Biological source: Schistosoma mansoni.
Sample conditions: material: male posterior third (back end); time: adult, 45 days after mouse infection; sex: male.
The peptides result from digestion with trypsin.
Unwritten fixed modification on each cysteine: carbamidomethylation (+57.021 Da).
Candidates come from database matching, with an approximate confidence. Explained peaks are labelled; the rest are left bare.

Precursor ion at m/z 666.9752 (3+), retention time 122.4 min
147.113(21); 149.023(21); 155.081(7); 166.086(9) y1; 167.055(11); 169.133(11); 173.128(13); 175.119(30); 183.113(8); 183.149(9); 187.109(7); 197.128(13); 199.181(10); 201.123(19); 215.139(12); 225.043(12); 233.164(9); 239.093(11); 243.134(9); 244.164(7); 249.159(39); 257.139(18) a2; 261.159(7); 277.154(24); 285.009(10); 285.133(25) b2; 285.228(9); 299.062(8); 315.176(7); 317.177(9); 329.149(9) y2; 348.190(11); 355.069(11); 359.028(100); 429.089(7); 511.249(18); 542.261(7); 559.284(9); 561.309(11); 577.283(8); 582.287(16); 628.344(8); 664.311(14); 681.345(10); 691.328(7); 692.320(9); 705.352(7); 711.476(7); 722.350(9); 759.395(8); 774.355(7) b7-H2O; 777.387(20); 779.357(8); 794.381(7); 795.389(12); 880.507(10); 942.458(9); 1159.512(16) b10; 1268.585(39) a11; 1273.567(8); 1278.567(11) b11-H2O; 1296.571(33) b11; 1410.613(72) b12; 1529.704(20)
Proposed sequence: HFGSYVTHETHNFIYF [0.99]
Mods: none; Elemental formula: C96H123N23O25; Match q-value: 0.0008; Protein: Dynein light chain (DLC, Q94758); Taxon: Schistosoma mansoni; Observed mass: 1997.904 Da; Specificity: one end was not made by the enzyme